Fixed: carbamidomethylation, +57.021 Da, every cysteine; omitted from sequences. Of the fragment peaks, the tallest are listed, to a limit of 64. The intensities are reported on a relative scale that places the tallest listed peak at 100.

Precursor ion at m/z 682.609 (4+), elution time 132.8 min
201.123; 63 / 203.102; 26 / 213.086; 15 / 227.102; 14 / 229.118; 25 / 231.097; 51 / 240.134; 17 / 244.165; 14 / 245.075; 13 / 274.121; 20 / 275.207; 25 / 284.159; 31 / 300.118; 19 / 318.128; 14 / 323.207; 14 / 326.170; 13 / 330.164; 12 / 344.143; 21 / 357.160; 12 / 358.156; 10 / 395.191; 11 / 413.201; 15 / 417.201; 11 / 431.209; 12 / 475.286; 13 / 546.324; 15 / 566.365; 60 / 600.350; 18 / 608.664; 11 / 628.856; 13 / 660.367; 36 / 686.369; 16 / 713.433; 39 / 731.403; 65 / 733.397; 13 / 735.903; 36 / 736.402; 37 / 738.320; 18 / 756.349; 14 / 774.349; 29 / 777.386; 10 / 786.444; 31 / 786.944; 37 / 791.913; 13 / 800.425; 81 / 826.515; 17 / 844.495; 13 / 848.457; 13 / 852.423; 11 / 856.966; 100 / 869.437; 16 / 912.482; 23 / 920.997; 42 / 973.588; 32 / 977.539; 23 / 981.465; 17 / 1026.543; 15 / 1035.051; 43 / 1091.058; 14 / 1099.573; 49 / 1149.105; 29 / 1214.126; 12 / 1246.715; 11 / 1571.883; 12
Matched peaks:
mz,ion
275.207,y2
475.286,y4
546.324,y5
660.367,y6
731.403,y7
628.856,y12^2
686.369,y13^2
735.903,y14^2
800.425,y15^2
856.966,y16^2
920.997,y17^2
977.539,y18^2
1035.051,y19^2
1099.573,y20^2
1149.105,y21^2
201.123,b2
431.209,b4
774.349,b7
791.913,y15-NH3^2
848.457,y16-NH3^2
912.482,y17-NH3^2
1026.543,y19-NH3^2
1091.058,y20-NH3^2
284.159,b3-H2O
413.201,b4-H2O
203.102,int. TE-CO
213.086,int. TE-H2O
229.118,int. EV
231.097,int. TE
245.075,int. ED
300.118,int. STE-H2O
318.128,int. STE
330.164,int. TEV
344.143,int. VED
417.201,int. STEV
736.402,y14^2+i
Match: LSTEVEDLQLEVDRANAIANAAEKK
P(correct): 0.99
Other contenders: none
Modified residues: none
Molecular formula: C115H195N33O43
Matched intensity: 67%
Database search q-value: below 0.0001
Precursor neutral mass: 2726.407 Da
Order not fixed by the main ion series: L1-S2, T3-E4, R14-I18, A22-E23

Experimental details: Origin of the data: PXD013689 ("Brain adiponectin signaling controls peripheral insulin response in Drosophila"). The material is from Drosophila melanogaster. Experimental condition: material: whole larvae lysate; extract: anti-Myc immunoprecipitation. Digestion enzyme: trypsin. Spectrometer: Q Exactive.